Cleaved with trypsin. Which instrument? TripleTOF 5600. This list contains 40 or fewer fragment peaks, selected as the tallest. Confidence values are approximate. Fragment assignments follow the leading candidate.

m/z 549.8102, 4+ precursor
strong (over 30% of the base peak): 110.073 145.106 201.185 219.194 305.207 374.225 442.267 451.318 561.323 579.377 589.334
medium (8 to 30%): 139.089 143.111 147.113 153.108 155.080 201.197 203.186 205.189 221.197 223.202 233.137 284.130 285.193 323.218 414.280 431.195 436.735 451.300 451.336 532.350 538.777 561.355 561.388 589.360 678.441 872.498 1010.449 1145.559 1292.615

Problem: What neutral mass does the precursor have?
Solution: M = (m/z − 1.00728) × 4 = 2195.212 Da.

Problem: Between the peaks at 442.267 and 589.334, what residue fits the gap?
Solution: The separation is 147.067, consistent with phenylalanine (F) at residue mass 147.068.

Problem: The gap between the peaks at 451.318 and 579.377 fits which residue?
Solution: Taking the difference yields 128.059, in agreement with glutamine (Q), residue mass 128.059.

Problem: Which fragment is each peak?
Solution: immonium H (110.073) | int PG (155.080) | a1 (414.280) | int FPGE (431.195) | b5^2 (436.735) | b1 (442.267) | y1 (451.318) | b7^2 (538.777) | a2 (561.355) | y2 (579.377) | b2 (589.334) | y8^2 (589.360) | y3 (678.441) | b8-H2O (1145.559) | b9 (1292.615)

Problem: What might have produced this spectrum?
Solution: [iTRAQ8plex]-HFPGEFGSEILVQK[iTRAQ8plex], probability 0.99

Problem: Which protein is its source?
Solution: ubiquitinyl hydrolase 1 (VCPIP1, A0ABI7WDL8), residues 635 to 648.

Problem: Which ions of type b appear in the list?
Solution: b1, b2, b5, b7 and b9.

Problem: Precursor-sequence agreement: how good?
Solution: The error is -3.8 ppm relative to the theoretical m/z of 549.8123.

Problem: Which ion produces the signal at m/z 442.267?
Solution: The peak at m/z 442.267 is assigned to b1, which represents the first residue (H), charge 1+.